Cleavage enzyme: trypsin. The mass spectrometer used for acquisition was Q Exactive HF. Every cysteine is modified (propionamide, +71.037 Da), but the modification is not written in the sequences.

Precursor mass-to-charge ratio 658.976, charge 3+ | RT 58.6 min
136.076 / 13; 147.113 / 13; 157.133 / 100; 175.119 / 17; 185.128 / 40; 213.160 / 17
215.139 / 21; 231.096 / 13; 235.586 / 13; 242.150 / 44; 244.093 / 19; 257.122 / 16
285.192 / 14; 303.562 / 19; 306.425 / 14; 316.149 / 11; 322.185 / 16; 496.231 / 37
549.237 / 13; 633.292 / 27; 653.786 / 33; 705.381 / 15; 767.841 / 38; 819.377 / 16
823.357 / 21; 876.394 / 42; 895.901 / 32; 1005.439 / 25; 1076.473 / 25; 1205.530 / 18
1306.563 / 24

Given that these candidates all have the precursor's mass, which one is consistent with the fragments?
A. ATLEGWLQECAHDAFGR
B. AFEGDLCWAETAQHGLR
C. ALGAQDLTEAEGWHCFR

Answer: C (ALGAQDLTEAEGWHCFR). The counts of b and y ions that match are 2 for A, 2 for B and 14 for C.

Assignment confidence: near certain
Assignments: 157.133 [a2], 242.150 [b3], 876.394 [y6], 185.128 [b2], 767.841 [y12^2], 496.231 [y3], 653.786 [y10^2], 895.901 [y15^2], 633.292 [y4], 1005.439 [y7], 1076.473 [y8], 1306.563 [y10], 215.139 [internal LT], 823.357 [y13-NH3^2], 244.093 [internal QD], 175.119 [y1], 322.185 [y2], 819.377 [y5], 231.096 [internal TE]